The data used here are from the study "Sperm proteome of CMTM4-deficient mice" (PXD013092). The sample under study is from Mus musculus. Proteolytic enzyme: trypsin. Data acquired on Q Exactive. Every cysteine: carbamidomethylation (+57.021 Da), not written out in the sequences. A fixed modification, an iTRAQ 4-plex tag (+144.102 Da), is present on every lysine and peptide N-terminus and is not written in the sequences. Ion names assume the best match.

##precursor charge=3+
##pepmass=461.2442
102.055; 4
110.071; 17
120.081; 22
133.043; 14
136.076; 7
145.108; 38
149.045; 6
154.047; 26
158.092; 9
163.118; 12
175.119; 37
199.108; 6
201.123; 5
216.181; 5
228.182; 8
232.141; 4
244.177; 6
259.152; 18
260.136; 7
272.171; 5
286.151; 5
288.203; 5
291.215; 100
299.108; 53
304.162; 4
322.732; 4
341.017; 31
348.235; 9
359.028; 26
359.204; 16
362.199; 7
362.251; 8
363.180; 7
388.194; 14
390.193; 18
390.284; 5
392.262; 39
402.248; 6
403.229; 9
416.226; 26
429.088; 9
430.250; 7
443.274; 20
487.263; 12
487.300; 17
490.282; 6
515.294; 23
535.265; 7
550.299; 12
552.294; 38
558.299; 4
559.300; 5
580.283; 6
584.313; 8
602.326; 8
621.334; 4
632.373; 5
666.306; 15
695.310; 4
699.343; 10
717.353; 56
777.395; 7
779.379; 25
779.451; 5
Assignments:
mz,ion
291.22,y1 +K
392.26,y2 +T
552.29,y3 +C
244.18,b1 +V
359.20,b2 +D
416.23,b3 +G
515.29,b4 +V
602.33,b5 +S
717.35,b6 +D
535.27,y3-NH3
584.31,b5-H2O
699.34,b6-H2O
216.18,a1
487.30,a4
133.04,immonium C(cam)
145.11,tag ion
Sequence: VDGVSDICTK (99%)
PTMs: only the fixed ones | Explained intensity: 43% | Bonds covered: 9 of 9 | Residues the ladder does not order: none